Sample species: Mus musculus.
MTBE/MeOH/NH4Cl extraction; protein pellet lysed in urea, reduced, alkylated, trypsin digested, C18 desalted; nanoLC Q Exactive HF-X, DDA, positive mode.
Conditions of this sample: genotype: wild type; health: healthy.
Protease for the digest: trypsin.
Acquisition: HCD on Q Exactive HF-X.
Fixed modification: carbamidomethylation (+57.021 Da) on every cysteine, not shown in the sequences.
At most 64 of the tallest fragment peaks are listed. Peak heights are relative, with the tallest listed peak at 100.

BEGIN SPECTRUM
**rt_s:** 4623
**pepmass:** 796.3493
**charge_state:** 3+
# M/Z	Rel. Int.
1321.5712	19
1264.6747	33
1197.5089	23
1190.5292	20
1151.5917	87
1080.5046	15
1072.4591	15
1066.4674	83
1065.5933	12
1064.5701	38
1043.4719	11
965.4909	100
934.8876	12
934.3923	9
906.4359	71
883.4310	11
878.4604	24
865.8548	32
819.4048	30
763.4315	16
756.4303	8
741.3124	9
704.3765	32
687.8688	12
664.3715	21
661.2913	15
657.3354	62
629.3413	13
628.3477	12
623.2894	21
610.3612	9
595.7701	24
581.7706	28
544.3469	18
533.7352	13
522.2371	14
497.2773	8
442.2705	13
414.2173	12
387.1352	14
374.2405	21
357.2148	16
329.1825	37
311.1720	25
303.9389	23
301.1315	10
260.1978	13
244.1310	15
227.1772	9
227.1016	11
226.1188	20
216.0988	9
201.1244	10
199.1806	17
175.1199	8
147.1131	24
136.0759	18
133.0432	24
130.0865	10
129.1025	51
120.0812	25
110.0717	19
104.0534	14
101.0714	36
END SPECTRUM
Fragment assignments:
* 147.1131 = y1+ +K
* 260.1978 = y2+ +L
* 374.2405 = y3+ +N
* 544.3469 = y5+ +GL
* 704.3765 = y6+ +C
* 819.4048 = y7+ +D
* 906.4359 = y8+ +S
* 1066.4674 = y9+ +C
* 533.7352 = y9++
* 1197.5089 = y10+ +M
* 865.8548 = y14++
* 934.3923 = y15++ +H
* 1072.4591 = y17++ +LY
* 244.1310 = b2+ +DK
* 357.2148 = b3+ +L
* 657.3354 = b5+ +YH
* 883.4310 = b7+ +PE
* 1043.4719 = b8+ +C
* 522.2371 = b8++
* 1190.5292 = b9+ +F
* 595.7701 = b9++
* 1321.5712 = b10+ +M
* 661.2913 = b10++
* 741.3124 = b11++ +C
* 129.1025 = y1-H2O+
* 130.0865 = y1-NH3+
* 226.1188 = b2-H2O+
* 227.1016 = b2-NH3+
* 629.3413 = a5+
* 301.1315 = YH internal
* 387.1352 = PEC internal
* 414.2173 = LYH internal
* 104.0534 = immonium M
* 110.0717 = immonium H
* 120.0812 = immonium F
* 133.0432 = immonium C(cam)
* 136.0759 = immonium Y
* 934.8876 = y15++ 13C
Best hit: DKLYHPECFMCSDCGLNLK
ID confidence: 99%
Not ruled out: none close
Modified residues: only the fixed ones
Elemental formula: C101H155N27O32S4
Theoretical neutral mass: 2386.0214 Da
Intensity explained: 57%
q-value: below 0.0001
Organism: Mus musculus
Measured neutral mass: 2386.026 Da
Order taken from the database: D1-K2, P6-E7, G15-L16
Likely co-fragmented peptide: LSQLSVSDVTTSSLR (2+), giving y1+ 175.1199, b2+ 201.1244, b3+ 329.1825, b4+ 442.2705, y7+ 763.4315, y8+ 878.4604, y9+ 965.4909, y11+ 1151.5917, y12+ 1264.6747